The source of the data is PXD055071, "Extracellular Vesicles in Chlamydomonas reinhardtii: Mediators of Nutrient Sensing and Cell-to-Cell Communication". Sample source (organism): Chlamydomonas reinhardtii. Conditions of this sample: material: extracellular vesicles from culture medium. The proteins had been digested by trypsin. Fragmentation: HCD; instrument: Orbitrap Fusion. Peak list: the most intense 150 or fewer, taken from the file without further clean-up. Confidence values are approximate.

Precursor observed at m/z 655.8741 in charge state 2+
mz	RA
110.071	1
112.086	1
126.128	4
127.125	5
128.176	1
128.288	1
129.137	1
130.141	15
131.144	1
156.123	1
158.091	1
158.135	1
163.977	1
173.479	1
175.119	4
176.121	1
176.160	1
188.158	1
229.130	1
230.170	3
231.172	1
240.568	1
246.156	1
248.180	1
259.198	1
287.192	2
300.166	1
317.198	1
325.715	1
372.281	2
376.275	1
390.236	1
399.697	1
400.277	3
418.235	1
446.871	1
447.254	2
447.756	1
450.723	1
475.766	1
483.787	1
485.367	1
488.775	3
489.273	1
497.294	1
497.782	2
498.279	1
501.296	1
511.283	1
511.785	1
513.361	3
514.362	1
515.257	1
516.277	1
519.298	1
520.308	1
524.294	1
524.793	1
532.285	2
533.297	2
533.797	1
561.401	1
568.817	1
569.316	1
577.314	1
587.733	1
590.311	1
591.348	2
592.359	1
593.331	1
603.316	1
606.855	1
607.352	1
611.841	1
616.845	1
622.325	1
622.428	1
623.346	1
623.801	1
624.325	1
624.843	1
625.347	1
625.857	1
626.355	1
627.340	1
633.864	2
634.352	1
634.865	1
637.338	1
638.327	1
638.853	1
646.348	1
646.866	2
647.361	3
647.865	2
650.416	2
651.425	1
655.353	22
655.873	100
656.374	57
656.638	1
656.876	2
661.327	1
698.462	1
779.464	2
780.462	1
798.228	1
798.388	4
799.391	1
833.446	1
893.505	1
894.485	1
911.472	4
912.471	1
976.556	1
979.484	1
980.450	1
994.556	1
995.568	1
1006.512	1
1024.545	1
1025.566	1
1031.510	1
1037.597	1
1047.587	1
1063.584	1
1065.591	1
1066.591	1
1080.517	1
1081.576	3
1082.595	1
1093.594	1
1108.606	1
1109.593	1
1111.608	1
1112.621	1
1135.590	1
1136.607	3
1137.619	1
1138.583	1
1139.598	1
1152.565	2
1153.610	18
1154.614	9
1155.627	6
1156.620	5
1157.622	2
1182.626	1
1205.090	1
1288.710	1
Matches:
* (tmt)-GILHENTAAR | 99%
Molecular formula: C53[13C]4H96N17[15N]O17
Intensity explained: 70%
Taxon: Chlamydomonas reinhardtii
Precursor neutral mass: 1309.734 Da
Order not shown by the fragments: none
Marked peaks: 110.07 [imm(H)]; 112.09 [imm(R-NH3)]; 126.13 [tag reporter]; 127.13 [tag reporter]; 129.14 [tag reporter]; 130.14 [tag reporter]; 131.14 [tag reporter]; 158.09 [y1-NH3]; 175.12 [y1]; 176.12 [y1 isotope]; 229.13 [y2-NH3]; 230.17 [whole tag]; 231.17 [whole tag isotope]; 246.16 [y2]; 259.20 [a1]; 287.19 [b1]; 300.17 [y3-NH3]; 317.20 [y3]; 372.28 [a2]; 390.24 [b5 2+]; 399.70 [y7 2+]; 400.28 [b2]; 418.24 [y4]; 447.25 [b6 2+]; 447.76 [b6 2+ isotope]; 485.37 [a3]; 488.78 [b7-H2O 2+]; 489.27 [b7-H2O 2+ isotope]; 497.78 [b7 2+]; 498.28 [b7 2+ isotope]; 513.36 [b3]; 514.36 [b3 isotope]; 515.26 [y5-NH3]; 524.29 [b8-H2O 2+]; 524.79 [b8-H2O 2+ isotope]; 532.29 [y5]; 533.30 [b8 2+]; 533.80 [b8 2+ isotope]; 568.82 [b9 2+]; 569.32 [b9 2+ isotope]; 622.43 [a4]; 646.87 [prec-H2O 2+]; 647.36 [prec-NH3 2+]; 647.87 [prec-NH3 2+ isotope]; 650.42 [b4]; 651.43 [b4 isotope]; 655.87 [prec 2+]; 656.37 [prec 2+ isotope]; 656.88 [prec 2+ 2nd isotope]; 661.33 [y6]; 779.46 [b5]; 780.46 [b5 isotope]; 798.39 [y7]; 799.39 [y7 isotope]; 893.51 [b6]; 911.47 [y8]; 912.47 [y8 isotope]; 976.56 [b7-H2O]; 994.56 [b7]; 1024.55 [y9]; 1037.60 [a8]; 1047.59 [b8-H2O]; 1065.59 [b8]; 1066.59 [b8 isotope]